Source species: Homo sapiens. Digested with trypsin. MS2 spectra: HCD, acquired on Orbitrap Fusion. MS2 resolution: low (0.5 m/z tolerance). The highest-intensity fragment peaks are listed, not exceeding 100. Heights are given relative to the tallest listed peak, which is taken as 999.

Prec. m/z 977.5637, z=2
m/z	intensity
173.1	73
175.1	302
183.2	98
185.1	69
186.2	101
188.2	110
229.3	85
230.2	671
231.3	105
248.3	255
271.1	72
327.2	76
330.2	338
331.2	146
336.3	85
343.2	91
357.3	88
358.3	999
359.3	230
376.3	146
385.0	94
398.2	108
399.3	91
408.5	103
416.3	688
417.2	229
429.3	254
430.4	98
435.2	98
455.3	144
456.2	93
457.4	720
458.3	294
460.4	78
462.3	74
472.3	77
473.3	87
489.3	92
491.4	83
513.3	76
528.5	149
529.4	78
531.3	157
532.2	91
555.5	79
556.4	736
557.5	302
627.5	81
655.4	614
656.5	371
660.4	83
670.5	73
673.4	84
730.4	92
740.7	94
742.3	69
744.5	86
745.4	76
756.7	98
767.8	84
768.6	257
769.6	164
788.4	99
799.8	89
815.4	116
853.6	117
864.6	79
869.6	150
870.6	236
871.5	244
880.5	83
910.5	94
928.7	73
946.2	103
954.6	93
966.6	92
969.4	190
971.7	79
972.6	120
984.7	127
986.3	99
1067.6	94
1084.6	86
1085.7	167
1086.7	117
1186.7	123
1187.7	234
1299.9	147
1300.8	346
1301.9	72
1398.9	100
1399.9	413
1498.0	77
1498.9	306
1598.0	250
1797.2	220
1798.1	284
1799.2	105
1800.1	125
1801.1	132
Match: [+229.1629]-QVVVLTNTPLEDQLR (high, 99%)
Mods: a TMT 6/10/11-plex tag on the N-terminus | Backbone bonds with an ion: 12 of 14 | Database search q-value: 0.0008 | Taxon: Homo sapiens | Specificity: one end was not made by the enzyme | Order not shown by the fragments: P9-L10, Q13-L14
Fragment matches:
- y(1), 175.1
- y(3), 416.3
- y(4), 531.3
- y(5), 660.4
- y(7), 870.6
- y(8), 971.7
- y(9), 1085.7
- y(10), 1186.7
- y(11), 1299.9
- y(12), 1398.9
- y(13), 1498.0
- b(1), 358.3
- b(2), 457.4
- b(3), 556.4
- b(4), 655.4
- b(5), 768.6
- b(6), 869.6
- b(8), 1084.6
- y(2)-NH3, 271.1
- y(3)-H2O, 398.2
- y(4)-H2O, 513.3
- b(7)-NH3, 966.6
- a(1), 330.2
- a(2), 429.3
- a(3), 528.5
- a(4), 627.5
- a(5) or y(13)-H2O++, 740.7
- y(9)-H2O or b(8)-NH3, 1067.6
- b(1) 13C, 359.3
- y(3) 13C, 417.2
- b(2) 13C, 458.3
- b(3) 13C, 557.5
- b(5) 13C, 769.6
- y(9) 13C, 1086.7